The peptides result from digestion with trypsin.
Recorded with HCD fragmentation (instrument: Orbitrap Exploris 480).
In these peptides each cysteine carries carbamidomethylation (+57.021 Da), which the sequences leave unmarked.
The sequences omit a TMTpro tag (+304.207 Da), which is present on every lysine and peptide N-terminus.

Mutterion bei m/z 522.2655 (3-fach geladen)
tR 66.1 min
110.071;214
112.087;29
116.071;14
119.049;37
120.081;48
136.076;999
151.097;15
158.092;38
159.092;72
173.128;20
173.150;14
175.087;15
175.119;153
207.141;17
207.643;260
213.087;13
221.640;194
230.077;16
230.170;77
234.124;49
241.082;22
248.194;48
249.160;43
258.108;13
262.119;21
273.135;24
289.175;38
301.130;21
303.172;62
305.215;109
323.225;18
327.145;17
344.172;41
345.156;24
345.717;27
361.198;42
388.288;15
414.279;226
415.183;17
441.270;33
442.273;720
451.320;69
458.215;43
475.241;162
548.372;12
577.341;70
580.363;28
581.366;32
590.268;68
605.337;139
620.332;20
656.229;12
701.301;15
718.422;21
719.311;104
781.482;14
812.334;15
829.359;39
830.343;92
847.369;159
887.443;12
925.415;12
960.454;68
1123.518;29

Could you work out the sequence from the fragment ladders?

A precursor at m/z 522.2655 with charge 3+ means a neutral mass of 1563.775 Da.

From a start of water plus a proton (19.018), the y ions read from the C-terminal end:
y1 175.119: +156.101 = R
y2 361.198: +186.079 = W
y3 475.241: +114.043 = N
y4 590.268: +115.027 = D
y5 719.311: +129.043 = E
y6 847.369: +128.058 = Q
y7 960.454: +113.085 = L/I
y8 1123.518: +163.064 = Y
Mass difference, last y ion to MH+: 441.26 = H with the terminal +304.21

The b-ion series, read from the N-terminus, with a start of 1.007 (one proton):
b1 442.273: +441.266 = H with the terminal +304.21
b2 605.337: +163.064 = Y
b3 718.422: +113.085 = L/I

The matched peptide reads HYIQEDNWR and has a calculated mass of 1563.775 Da. These steps cannot tell L from I.

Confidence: confident
Ion assignments:
136.076,imm. Y
442.273,b1+
414.279,a1+
110.071,imm. H
221.640,b1++
475.241,y3+
847.369,y6+
175.119,y1+
605.337,b2+
305.215,intact tag
719.311,y5+
830.343,y6-NH3+
159.092,imm. W
577.341,a2+
960.454,y7+
590.268,y4+
303.172,b2++
458.215,y3-NH3+
361.198,y2+
344.172,y2-NH3+
829.359,y6-H2O+
158.092,y1-NH3+
112.087,imm. R-NH3
1123.518,y8+
273.135,int NW-CO
301.130,int NW
718.422,b3+
415.183,y6-H2O++
230.077,int DN
701.301,y5-H2O+
258.108,int QE